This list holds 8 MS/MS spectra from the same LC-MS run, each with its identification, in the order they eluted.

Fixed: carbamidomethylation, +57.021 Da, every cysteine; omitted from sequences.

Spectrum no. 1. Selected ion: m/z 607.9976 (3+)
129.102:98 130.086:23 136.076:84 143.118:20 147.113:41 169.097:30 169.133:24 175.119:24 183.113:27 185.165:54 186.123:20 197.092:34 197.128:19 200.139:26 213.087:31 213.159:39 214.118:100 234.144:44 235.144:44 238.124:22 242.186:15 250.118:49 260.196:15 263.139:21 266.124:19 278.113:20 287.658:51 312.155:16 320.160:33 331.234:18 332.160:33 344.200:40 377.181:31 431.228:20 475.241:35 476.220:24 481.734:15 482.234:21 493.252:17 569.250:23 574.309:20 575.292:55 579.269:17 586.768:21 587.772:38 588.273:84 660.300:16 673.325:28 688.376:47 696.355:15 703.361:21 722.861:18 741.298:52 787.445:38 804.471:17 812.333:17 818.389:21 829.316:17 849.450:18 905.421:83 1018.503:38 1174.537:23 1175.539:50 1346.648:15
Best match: QVGAHVLVISDNEEALK
Posterior probability: 99%
Annotation:
- 129.102: y1-H2O
- 905.421: y8
- 575.292: b6-NH3
- 287.658: b6-H2O²⁺
- 688.376: b7-NH3
- 147.113: y1
- 344.200: b7-H2O²⁺
- 1018.503: y9
- 787.445: b8-NH3
- 475.241: b5-H2O
- 200.139: a2
- 476.220: b5-NH3
- 130.086: y1-NH3
- 238.124: b5-H2O²⁺
- 703.361: y6
- 818.389: y7
- 574.309: b6-H2O
- 266.124: internal GAH
- 331.234: y3
- 804.471: b8
- 493.252: b5
- 242.186: y2-H2O
- 260.196: y2

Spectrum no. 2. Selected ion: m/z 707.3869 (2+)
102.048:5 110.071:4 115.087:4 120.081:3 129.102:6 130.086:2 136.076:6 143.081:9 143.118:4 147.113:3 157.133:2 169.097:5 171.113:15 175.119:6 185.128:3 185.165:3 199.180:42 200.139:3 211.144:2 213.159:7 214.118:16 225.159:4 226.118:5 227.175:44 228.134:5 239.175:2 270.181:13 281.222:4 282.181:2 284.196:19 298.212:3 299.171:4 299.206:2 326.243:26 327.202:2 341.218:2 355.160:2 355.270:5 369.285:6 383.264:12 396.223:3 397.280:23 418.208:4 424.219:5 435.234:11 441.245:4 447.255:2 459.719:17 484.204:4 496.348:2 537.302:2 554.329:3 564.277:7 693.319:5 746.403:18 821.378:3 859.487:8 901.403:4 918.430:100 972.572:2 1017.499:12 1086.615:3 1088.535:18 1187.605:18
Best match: LIVAVPQEEPYR
Posterior probability: 90%
Annotation:
- 918.430: y7
- 227.175: b2
- 199.180: a2
- 326.243: b3
- 397.280: b4
- 284.196: internal IVA
- 1088.535: y9
- 1187.605: y10
- 459.719: y7²⁺
- 171.113: internal VA
- 270.181: internal VAV
- 1017.499: y8
- 383.264: internal IVAV
- 435.234: y3
- 564.277: y4
- 213.159: internal IV
- 369.285: a4
- 136.076: imm. Y
- 175.119: y1
- 226.118: internal PQ
- 693.319: y5
- 418.208: y3-NH3
- 484.204: internal PQEE
- 143.118: internal VA-CO
- 901.403: y7-NH3
- 185.165: internal IV-CO
- 821.378: y6
- 396.223: internal AVPQ
- 355.160: internal PQE
- 496.348: b5
Looks chimeric with: AAALNIIPTTTGAAK (2+, m/z 706.91): b2 143.081, y1 147.113, b3 214.118, b4 327.202, b5 441.245, y5 447.255, b6 554.329, y8 746.403, y9 859.487, y10 972.572, y11 1086.615

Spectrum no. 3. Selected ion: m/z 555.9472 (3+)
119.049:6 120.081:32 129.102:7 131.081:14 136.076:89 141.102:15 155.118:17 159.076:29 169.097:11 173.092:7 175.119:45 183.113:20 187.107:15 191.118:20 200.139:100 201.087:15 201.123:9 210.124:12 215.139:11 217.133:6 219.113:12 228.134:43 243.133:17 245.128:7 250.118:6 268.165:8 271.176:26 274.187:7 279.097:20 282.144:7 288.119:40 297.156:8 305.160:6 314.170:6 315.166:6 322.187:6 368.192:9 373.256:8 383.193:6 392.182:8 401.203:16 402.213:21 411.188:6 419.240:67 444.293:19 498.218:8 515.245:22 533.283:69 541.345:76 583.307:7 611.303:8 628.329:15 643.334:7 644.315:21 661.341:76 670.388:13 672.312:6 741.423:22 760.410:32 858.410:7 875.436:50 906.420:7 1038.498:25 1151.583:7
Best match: NISAELYDVQNPFR
Posterior probability: 99%
Annotation:
- 200.139: a2
- 136.076: imm. Y
- 661.341: y5
- 533.283: y4
- 419.240: y3
- 875.436: y7
- 175.119: y1
- 228.134: b2
- 288.119: internal SAE
- 760.410: y6
- 120.081: imm. F
- 159.076: internal SA
- 1038.498: y8
- 515.245: b5
- 644.315: y5-NH3
- 402.213: y3-NH3
- 279.097: internal YD
- 183.113: internal IS-H2O
- 243.133: internal EL
- 401.203: internal ISAE
- 201.087: internal AE
- 628.329: b6
- 131.081: internal SA-CO
- 210.124: y3²⁺
- 215.139: internal EL-CO
- 201.123: internal IS
- 368.192: b4-H2O
- 297.156: b3-H2O
- 498.218: b5-NH3
- 611.303: b6-NH3
- 392.182: internal LYD
- 858.410: y7-NH3
- 1151.583: y9
- 906.420: b8
- 245.128: internal PF
- 173.092: internal AE-CO
- 314.170: internal AEL
- 322.187: y2
- 315.166: b3
- 217.133: internal PF-CO
- 305.160: y2-NH3
Looks chimeric with: AFLEEYGIAEPAVVR (3+, m/z 555.30): b2 219.113, y2 274.187, y3 373.256, y4 444.293, y5 541.345, y6 670.388, y7 741.423

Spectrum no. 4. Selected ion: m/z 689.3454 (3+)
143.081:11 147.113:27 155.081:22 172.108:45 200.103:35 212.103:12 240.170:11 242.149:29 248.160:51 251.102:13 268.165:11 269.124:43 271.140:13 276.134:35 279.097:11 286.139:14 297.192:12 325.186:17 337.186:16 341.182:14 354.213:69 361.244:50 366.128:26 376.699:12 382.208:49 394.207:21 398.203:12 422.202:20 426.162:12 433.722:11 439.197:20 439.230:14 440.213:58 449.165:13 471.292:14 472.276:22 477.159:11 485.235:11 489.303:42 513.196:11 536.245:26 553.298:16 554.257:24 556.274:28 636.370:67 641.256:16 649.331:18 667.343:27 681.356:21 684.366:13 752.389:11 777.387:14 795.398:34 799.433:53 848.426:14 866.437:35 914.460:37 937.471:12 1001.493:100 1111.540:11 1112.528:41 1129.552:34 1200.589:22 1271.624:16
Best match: GGPGLGDIQAAQSDYFQLTK
Posterior probability: 99%
Annotation:
- 1001.493: y8
- 354.213: a5
- 636.370: y5
- 440.213: internal PGLGD
- 799.433: y6
- 248.160: y2
- 361.244: y3
- 382.208: b5
- 172.108: internal QA-CO
- 269.124: b4
- 489.303: y4
- 1112.528: y9-NH3
- 914.460: y7
- 866.437: b10
- 200.103: internal QA
- 276.134: internal FQ
- 795.398: b9
- 1129.552: y9
- 242.149: internal IQ
- 556.274: y9-H2O²⁺
- 147.113: y1
- 667.343: b8
- 366.128: internal SDY
- 536.245: b7-H2O
- 554.257: b7
- 472.276: y4-NH3
- 1200.589: y10
- 155.081: internal GP
- 439.197: internal YFQ
- 649.331: b8-H2O
- 325.186: internal GPGL
- 1271.624: y11
- 553.298: internal PGLGDI
- 777.387: b9-H2O
- 286.139: internal LGD
- 471.292: y4-H2O
- 439.230: b6
- 848.426: b10-H2O
- 271.140: internal QAA
- 251.102: internal DY-CO
- 212.103: b3
- 426.162: internal DYF
- 937.471: b11
- 143.081: internal AA
- 268.165: internal PGL
- 1111.540: y9-H2O
- 513.196: internal SDYF
- 279.097: internal DY

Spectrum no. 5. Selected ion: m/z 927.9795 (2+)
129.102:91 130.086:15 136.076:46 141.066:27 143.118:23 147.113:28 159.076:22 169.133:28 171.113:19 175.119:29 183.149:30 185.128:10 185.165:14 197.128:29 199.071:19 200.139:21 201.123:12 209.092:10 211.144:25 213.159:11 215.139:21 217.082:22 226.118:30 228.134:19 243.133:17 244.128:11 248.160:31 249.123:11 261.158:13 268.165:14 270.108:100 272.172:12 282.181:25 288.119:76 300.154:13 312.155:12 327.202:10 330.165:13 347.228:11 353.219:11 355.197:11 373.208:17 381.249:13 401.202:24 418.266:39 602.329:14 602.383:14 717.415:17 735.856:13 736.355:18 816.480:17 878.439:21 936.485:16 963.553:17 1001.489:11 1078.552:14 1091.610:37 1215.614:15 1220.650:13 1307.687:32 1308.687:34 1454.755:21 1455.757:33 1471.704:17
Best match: ASEIFSEGAFVDAIAVTK
Posterior probability: 99%
Annotation:
- 270.108: b3-H2O
- 129.102: y1-H2O
- 288.119: b3
- 418.266: y4
- 1091.610: y11
- 1308.687: y13 M+1
- 1455.757: y14 M+1
- 1307.687: y13
- 248.160: y2
- 147.113: y1
- 141.066: b2-H2O
- 401.202: b4
- 159.076: b2
- 1454.755: y14
- 963.553: y9
- 373.208: a4
- 717.415: y7
- 816.480: y8
- 130.086: y1-NH3
- 602.383: y6
- 300.154: internal DAI
- 1220.650: y12
- 330.165: internal SEI
- 312.155: internal SEI-H2O
- 347.228: y3

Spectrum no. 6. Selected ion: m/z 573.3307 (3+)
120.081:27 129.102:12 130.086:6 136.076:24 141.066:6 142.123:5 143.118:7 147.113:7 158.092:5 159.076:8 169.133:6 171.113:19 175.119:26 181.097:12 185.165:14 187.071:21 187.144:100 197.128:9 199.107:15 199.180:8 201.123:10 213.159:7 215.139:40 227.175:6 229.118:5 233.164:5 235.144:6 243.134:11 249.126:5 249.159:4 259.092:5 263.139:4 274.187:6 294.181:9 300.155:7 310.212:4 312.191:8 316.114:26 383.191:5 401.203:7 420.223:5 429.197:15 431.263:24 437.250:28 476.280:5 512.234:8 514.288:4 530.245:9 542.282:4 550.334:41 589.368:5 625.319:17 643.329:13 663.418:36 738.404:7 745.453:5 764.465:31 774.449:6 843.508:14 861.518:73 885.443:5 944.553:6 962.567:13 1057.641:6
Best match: TLGEELLTPTLIYVR
Posterior probability: 99%
Annotation:
- 187.144: a2
- 861.518: y7
- 550.334: y4
- 215.139: b2
- 663.418: y5
- 764.465: y6
- 437.250: y3
- 175.119: y1
- 316.114: internal GEE
- 136.076: imm. Y
- 431.263: y7²⁺
- 187.071: internal GE
- 171.113: internal LG
- 625.319: b6-H2O
- 429.197: internal LGEE
- 199.107: internal TP
- 843.508: y7-H2O
- 962.567: y8
- 643.329: b6
- 181.097: internal TP-H2O
- 243.134: internal EL
- 294.181: internal LTP-H2O
- 197.128: b2-H2O
- 530.245: b5
- 159.076: internal GE-CO
- 512.234: b5-H2O
- 312.191: internal LTP
- 199.180: internal LL-CO
- 143.118: internal LG-CO
- 738.404: b7-H2O
- 300.155: internal LGE
- 401.203: b4
- 944.553: y8-H2O
- 1057.641: y9-H2O
- 274.187: y2
- 227.175: internal LL
- 235.144: internal YV-CO
- 383.191: b4-H2O
- 259.092: internal EE
- 420.223: y3-NH3
- 158.092: y1-NH3
- 263.139: internal YV

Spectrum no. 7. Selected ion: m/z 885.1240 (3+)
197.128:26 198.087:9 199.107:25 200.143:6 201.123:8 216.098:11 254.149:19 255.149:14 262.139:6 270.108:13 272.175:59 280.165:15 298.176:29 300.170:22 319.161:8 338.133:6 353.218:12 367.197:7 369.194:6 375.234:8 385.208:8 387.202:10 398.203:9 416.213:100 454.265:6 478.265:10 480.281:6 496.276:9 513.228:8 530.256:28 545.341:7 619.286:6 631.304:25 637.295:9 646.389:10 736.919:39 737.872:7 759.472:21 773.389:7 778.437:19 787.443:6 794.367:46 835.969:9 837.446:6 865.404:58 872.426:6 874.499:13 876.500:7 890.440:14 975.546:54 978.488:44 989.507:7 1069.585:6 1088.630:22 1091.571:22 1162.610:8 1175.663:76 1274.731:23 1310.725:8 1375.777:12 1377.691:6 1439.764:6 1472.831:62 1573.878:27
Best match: WISYSPGVVTSVNTAILAYTNPGDK
Posterior probability: 99%
Annotation:
- 416.213: y4
- 272.175: a2
- 865.404: y8
- 794.367: y7
- 978.488: y9
- 530.256: y5
- 631.304: y6
- 300.170: b2
- 1091.571: y10
- 254.149: internal PGV
- 890.440: b8
- 270.108: internal PGD
- 353.218: internal PGVV
- 216.098: internal NT
- 387.202: b3
- 198.087: internal NT-H2O
- 398.203: y4-H2O
- 637.295: b5
- 201.123: internal IS
- 1162.610: y11
- 319.161: y3
- 513.228: y5-NH3
- 989.507: b9
- 454.265: internal PGVVT
- 1377.691: y13
- 369.194: b3-H2O
- 262.139: y2
- 872.426: b8-H2O
- 338.133: internal SYS
- 619.286: b5-H2O
Looks chimeric with: VPTPTVSITDLTAVLSR (2+, m/z 885.51): b2 197.128, b3 298.176, y3 375.234, b5 496.276, y5 545.341, y6 646.389, y7 759.472, y8 874.499, y9 975.546, y10 1088.630, y11 1175.663, y12 1274.731, y13 1375.777, y14 1472.831, y15 1573.878

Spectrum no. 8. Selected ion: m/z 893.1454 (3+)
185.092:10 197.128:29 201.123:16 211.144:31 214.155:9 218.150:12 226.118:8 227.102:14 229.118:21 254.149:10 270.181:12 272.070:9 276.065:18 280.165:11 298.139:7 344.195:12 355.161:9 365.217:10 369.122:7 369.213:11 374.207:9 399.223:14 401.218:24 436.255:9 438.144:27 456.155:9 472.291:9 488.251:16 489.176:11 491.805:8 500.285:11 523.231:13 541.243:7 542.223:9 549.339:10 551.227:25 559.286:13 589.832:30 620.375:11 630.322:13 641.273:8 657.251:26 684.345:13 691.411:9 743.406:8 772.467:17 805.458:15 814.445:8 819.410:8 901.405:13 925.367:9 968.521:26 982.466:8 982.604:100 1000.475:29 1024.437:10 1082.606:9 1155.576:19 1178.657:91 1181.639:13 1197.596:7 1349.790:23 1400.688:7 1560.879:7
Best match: VEIGIDGCGVPVFGVPLYNAALAFAK
Posterior probability: 90%
Annotation:
- 1178.657: y11
- 589.832: y11²⁺
- 1000.475: b10
- 968.521: y9
- 401.218: internal PVFG
- 229.118: b2
- 201.123: a2
- 488.251: internal PLYN
- 805.458: y8
- 399.223: b4
- 901.405: b9
- 630.322: internal PLYNAA
- 559.286: internal PLYNA
- 218.150: y2
- 344.195: internal PVF
- 500.285: internal PVFGV
- 620.375: y6
- 365.217: y3
- 549.339: y5
- 254.149: internal GVP
- 436.255: y4
- 374.207: internal PLY
- 691.411: y7
- 982.466: b10-H2O
- 1400.688: b14

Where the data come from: Peptides were produced with trypsin as the protease. The fragmentation method was HCD, and the measurements were made on Q Exactive.